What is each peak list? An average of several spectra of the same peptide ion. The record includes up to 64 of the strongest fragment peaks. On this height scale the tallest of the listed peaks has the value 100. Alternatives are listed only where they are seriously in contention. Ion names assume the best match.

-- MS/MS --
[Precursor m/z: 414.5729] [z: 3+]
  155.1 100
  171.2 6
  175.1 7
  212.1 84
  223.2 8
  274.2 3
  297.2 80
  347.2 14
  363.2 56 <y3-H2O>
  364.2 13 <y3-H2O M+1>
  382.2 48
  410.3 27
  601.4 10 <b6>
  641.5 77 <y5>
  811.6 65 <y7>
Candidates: {"YLGPGILFPHK": "60%", "something unlisted": "40%"}

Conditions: In terms of species, the sample is from Zea mays. Dissociation method: HCD. Fragment m/z values are accurate only to about 0.5.